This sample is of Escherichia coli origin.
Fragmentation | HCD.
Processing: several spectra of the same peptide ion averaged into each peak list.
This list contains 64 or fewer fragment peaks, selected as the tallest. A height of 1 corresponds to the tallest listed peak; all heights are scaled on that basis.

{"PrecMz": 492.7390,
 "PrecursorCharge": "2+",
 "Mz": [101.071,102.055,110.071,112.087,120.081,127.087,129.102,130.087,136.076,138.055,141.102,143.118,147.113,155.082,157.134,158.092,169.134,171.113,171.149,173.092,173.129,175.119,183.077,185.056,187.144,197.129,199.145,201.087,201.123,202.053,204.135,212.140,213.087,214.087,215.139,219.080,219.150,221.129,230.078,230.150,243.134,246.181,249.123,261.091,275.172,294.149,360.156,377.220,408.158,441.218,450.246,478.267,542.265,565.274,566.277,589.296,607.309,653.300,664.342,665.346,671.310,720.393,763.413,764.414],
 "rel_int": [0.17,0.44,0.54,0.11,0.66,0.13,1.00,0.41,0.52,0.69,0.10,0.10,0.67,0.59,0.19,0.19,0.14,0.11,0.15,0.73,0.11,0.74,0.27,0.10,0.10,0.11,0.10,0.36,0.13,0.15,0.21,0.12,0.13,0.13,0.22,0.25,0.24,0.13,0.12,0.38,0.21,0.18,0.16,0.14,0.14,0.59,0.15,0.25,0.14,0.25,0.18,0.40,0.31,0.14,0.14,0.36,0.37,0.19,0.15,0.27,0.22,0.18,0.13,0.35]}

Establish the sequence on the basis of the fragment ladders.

The precursor, m/z 492.7390 with charge state 2+, has neutral mass 983.463 Da.

Starting from water plus a proton (19.018), the y series reads from the C-terminus:
y1 147.113: +128.095 = K
y2 294.149: +147.036 = M(+15.99)
y3 441.218: +147.069 = F
y4 542.265: +101.047 = T
y5 671.310: +129.045 = E
Delta (MH+ - last y): 313.16 = unidentified residues

These steps get as far as <gap 313.16>ETFM[+15.9949]K, leaving the gaps open.

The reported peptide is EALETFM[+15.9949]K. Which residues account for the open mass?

- EAL: calculated 313.164, observed 313.16
The peptide's calculated mass is 983.463 Da.

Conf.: firm, 99%
What each peak is: 147.113 is y1 +K | 294.149 is y2 +M[+15.9949] | 441.218 is y3 +F | 542.265 is y4 +T | 671.310 is y5 +E | 201.087 is b2 +EA | 129.102 is y1-H2O | 130.087 is y1-NH3 | 230.150 is y2-CH4SO | 377.220 is y3-CH4SO | 478.267 is y4-CH4SO | 607.309 is y5-CH4SO | 653.300 is y5-H2O | 720.393 is y6-CH4SO | 183.077 is b2-H2O | 102.055 is a1 | 173.092 is a2 | 120.081 is immonium F